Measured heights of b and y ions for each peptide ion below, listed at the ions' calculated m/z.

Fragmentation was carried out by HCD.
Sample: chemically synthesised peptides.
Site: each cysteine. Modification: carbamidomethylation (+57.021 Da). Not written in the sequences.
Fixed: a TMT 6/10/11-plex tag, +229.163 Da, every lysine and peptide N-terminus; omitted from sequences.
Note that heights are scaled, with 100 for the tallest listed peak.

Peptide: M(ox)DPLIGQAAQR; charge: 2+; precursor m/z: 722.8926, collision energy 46
175.119,66 (y1);
287.159,1 (y5(2+));
303.178,8 (y2);
374.215,40 (y3);
377.206,4 (b1);
445.252,10 (y4);
492.233,7 (b2);
573.310,4 (y5);
589.285,5 (b3);
630.332,19 (y6);
702.369,12 (b4);
743.416,10 (y7);
815.453,1 (b5);
856.500,5 (y8);
953.553,100 (y9);
1068.580,4 (y10)

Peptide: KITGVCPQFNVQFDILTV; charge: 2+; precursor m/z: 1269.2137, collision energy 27
332.218,2 (y3);
587.428,2 (b1);
700.512,5 (b2);
745.434,5 (b9(2+));
801.560,5 (b3);
802.455,15 (b10(2+));
835.456,5 (y7);
851.989,27 (b11(2+));
916.019,41 (b12(2+));
957.650,15 (b5);
989.553,27 (b13(2+));
1047.066,100 (b14(2+));
1103.608,95 (b15(2+));
1117.680,20 (b6);
1160.150,85 (b16(2+));
1210.674,32 (b17(2+));
1342.792,5 (b8);
1420.747,5 (y12);
1489.860,5 (b9);
1603.903,2 (b10);
1702.971,5 (b11)

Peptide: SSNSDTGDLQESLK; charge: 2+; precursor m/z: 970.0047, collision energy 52
317.202,100 (b1);
376.276,46 (y1);
404.234,45 (b2);
489.360,12 (y2);
518.277,33 (b3);
576.392,9 (y3);
605.309,12 (b4);
705.434,3 (y4);
720.336,46 (b5);
821.384,3 (b6);
878.405,4 (b7);
993.432,23 (b8)

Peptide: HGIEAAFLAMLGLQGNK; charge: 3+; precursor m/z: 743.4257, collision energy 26
338.203,2 (y4(2+));
369.211,2 (b5(2+));
376.276,7 (y1);
394.745,2 (y5(2+));
404.729,11 (b6(2+));
478.264,24 (b7(2+));
479.798,3 (y7(2+));
490.319,8 (y2);
534.806,41 (b8(2+));
545.318,2 (y8(2+));
547.340,46 (y3);
570.324,100 (b9(2+));
635.844,27 (b10(2+));
675.399,25 (y4);
692.386,11 (b11(2+));
720.897,31 (b12(2+));
777.439,5 (b13(2+));
788.483,8 (y5);
808.451,4 (b6);
841.469,4 (b14(2+));
845.504,33 (y6);
869.979,4 (b15(2+));
955.520,5 (b7);
958.588,8 (y7);
1068.604,3 (b8);
1089.629,3 (y8);
1139.641,5 (b9);
1160.666,2 (y9);
1270.682,2 (b10);
1383.766,1 (b11)

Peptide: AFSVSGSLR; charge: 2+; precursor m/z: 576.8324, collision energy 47
175.119,100 (y1);
288.203,9 (y2);
301.207,50 (b1);
375.235,3 (y3);
432.257,10 (y4);
448.276,34 (b2);
519.289,9 (y5);
535.308,76 (b3);
618.357,7 (y6);
634.376,26 (b4);
705.389,9 (y7);
721.408,18 (b5);
778.430,19 (b6);
852.457,12 (y8);
865.462,10 (b7)

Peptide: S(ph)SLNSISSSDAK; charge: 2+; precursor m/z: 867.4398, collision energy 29
376.276,23 (y1);
397.169,24 (b1);
447.313,100 (y2);
484.201,3 (b2);
562.340,7 (y3);
569.301,6 (y9(2+));
597.285,9 (b3);
649.372,11 (y4);
711.328,12 (b4);
736.404,16 (y5);
798.360,3 (b5);
823.436,46 (y6);
911.444,2 (b6);
936.520,11 (y7);
1023.552,15 (y8);
1137.595,16 (y9);
1250.679,5 (y10);
1287.567,13 (b10);
1337.711,12 (y11)

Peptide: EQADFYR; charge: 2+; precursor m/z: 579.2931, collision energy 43
175.119,77 (y1);
338.182,11 (y2);
359.213,31 (b1);
485.251,74 (y3);
487.271,30 (b2);
558.308,15 (b3);
600.278,4 (y4);
671.315,5 (y5);
673.335,100 (b4);
799.373,10 (y6);
820.404,15 (b5)

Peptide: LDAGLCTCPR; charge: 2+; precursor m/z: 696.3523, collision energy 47
175.119,32 (y1);
272.172,40 (y2);
343.254,28 (b1);
432.202,15 (y3);
458.281,78 (b2);
529.318,27 (b3);
533.250,12 (y4);
586.340,100 (b4);
693.281,4 (y5);
699.424,35 (b5);
806.365,2 (y6);
859.455,8 (b6);
863.386,6 (y7);
934.423,31 (y8);
1049.450,5 (y9)

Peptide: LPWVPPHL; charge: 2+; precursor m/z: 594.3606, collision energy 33
269.161,26 (y2);
343.254,37 (b1);
366.214,20 (y3);
440.307,2 (b2);
463.266,95 (y4);
528.813,9 (b7(2+));
562.335,2 (y5);
626.386,36 (b3);
725.455,100 (b4);
822.508,2 (b5);
845.467,3 (y7)